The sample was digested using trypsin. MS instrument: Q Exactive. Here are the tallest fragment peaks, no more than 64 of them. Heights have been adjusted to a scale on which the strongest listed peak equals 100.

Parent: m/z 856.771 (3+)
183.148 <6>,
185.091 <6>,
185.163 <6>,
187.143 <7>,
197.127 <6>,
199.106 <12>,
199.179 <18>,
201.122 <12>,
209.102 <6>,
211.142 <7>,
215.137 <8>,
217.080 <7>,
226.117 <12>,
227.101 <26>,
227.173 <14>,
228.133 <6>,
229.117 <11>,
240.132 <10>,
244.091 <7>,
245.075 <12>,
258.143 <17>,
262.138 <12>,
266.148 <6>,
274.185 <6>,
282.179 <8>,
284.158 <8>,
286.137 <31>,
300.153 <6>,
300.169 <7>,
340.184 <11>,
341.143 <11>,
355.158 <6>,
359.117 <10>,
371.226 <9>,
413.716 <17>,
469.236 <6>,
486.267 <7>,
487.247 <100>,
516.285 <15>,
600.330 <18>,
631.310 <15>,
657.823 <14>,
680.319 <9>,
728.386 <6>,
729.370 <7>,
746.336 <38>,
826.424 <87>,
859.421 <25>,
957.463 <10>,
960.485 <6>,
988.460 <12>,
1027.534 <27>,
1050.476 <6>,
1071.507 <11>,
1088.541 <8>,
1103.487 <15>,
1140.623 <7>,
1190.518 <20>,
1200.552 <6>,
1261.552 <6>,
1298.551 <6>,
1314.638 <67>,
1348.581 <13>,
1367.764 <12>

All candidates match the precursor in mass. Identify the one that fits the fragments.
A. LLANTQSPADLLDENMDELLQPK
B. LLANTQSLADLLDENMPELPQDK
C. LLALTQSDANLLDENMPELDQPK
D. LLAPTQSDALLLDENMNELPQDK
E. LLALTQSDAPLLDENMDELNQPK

LLANTQSLADLLDENMPELPQDK, labeled B.

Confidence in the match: 0.99
Interpreted peaks: 199.179 = a2 | 227.173 = b2 | 262.138 = y2 | 300.153 = int. LAD | 340.184 = int. PEL | 341.143 = int. PQD | 359.117 = int. DEN | 413.716 = y7(2+) | 469.236 = y4-18 | 487.247 = y4 | 600.330 = y5 | 680.319 = int. PELPQD | 728.386 = b7 | 729.370 = y6 | 826.424 = y7 | 957.463 = y8 | 1027.534 = b10 | 1071.507 = y9 | 1140.623 = b11 | 1200.552 = y10 | 1298.551 = y11-17